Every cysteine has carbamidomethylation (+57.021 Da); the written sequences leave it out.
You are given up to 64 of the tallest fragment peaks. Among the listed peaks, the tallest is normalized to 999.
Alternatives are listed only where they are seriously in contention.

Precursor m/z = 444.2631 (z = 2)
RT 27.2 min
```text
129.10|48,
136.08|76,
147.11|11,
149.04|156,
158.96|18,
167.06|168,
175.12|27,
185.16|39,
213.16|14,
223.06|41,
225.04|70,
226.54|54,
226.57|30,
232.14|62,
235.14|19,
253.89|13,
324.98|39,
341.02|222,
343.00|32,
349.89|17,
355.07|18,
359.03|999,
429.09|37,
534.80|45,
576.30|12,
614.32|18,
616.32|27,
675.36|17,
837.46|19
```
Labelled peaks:
  129.10 y1-18
  185.16 a2
  675.36 y6
  213.16 b2
  576.30 y5
  147.11 y1
Sequence: VLVDVTNK
P(correct): 0.85
Lower-ranked matches: none in contention
Mass error: -0.8 ppm
Share of listed intensity explained: 6%
Backbone bonds with an ion: 3 of 7
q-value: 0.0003
Residues whose order the peaks leave open: V1-L2, D4-N7

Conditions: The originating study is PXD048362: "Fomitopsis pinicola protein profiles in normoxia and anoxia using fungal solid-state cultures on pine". Sample origin: Fomitopsis pinicola. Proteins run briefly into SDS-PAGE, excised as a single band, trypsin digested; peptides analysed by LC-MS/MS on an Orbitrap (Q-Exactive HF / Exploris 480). The proteins were cleaved with trypsin. Which instrument? Orbitrap Exploris 480.